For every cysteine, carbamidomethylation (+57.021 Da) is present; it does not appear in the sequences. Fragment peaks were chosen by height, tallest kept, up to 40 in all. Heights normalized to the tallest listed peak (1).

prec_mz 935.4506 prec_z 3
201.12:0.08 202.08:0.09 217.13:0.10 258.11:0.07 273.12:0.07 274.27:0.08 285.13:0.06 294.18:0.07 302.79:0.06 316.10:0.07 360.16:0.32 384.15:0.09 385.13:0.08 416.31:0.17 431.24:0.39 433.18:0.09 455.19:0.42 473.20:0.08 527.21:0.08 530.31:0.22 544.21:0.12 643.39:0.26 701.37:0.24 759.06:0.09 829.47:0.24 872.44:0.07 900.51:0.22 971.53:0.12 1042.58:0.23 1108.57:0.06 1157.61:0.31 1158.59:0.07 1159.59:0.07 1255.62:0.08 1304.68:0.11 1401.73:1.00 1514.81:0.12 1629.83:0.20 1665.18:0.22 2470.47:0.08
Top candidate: EASNAAGQEGM(+15.99)IDLPFDAAAWLVHFK
Probability correct: 0.99
Competing matches: none
Modifications: oxidation on M11
Formula: C126H186N32O39S
Error: +0.9 ppm
Explained intensity: 78%
Backbone bonds with an ion: 14 of 25
Taxon: Drosophila melanogaster
Precursor neutral mass: 2803.330 Da
Order not shown by the fragments: E1-A5, A6-I12, F25-K26
Annotation: 1401.73 [y12], 455.19 [b5-H2O], 431.24 [y3], 360.16 [internal PFD], 1157.61 [y10], 643.39 [y5], 829.47 [y6], 701.37 [y12 2+], 1042.58 [y9], 900.51 [y7], 530.31 [y4], 1629.83 [y14], 1514.81 [y13], 971.53 [y8], 1304.68 [y11], 384.15 [b4-H2O], 202.08 [internal SN], 433.18 [internal GM(+15.99)ID], 473.20 [b5], 385.13 [b4-NH3], 527.21 [b6-NH3], 273.12 [internal ASN], 294.18 [y2], 258.11 [internal QE], 285.13 [internal HF]

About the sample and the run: Derived from Drosophila melanogaster. Recorded for this sample: material: flight muscle. Proteins were subjected to digestion with trypsin. These are HCD spectra acquired on Q Exactive HF.